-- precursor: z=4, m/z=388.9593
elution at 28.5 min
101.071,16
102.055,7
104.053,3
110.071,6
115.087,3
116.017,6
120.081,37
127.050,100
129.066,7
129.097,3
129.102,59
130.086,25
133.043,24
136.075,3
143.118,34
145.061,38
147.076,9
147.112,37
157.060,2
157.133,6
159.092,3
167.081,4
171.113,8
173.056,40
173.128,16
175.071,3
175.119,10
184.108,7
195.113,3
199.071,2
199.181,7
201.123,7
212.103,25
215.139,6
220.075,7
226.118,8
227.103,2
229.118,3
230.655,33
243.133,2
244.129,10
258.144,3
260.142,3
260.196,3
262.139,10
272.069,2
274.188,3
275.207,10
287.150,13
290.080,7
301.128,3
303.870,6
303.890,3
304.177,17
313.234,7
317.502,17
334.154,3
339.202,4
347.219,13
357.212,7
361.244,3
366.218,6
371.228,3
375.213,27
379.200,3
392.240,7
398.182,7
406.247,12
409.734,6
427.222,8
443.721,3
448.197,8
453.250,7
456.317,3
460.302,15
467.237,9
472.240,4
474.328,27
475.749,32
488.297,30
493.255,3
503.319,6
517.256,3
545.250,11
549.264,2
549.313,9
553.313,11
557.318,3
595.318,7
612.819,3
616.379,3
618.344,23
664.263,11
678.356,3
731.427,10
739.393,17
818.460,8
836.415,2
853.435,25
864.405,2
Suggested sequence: FRAIC[Carbamidomethyl]SSIDKLDK, 99%
PTMs: carbamidomethylation on C5; Precursor error: +0.1 ppm; Intensity explained: 34%; From protein: Histidine--tRNA ligase, mitochondrial (HARS2, P49590); Order not shown by the fragments: F1-R2, K10-L11
Assigned peaks: 120.081 immonium F, 129.102 y1-H2O, 130.086 y1-NH3, 133.043 immonium C(cam), 147.112 y1, 244.129 y2-H2O, 262.139 y2, 287.150 b2-NH3, 304.177 b2, 347.219 a3, 357.212 y3-H2O, 366.218 y6++, 375.213 b3, 409.734 y7++, 453.250 y8++, 460.302 a4, 472.240 internal-DKLD, 488.297 b4, 503.319 y4, 618.344 y5, 731.427 y6, 818.460 y7

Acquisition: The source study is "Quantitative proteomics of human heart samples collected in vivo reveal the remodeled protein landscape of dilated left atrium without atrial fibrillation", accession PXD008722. Source species: Homo sapiens. Conditions of this sample: material: right atrium biopsy; clinical group: mitral valve regurgitation; fraction: 10. Proteolytic enzyme: trypsin. Peptides were fragmented with HCD and the spectra were recorded on Q Exactive.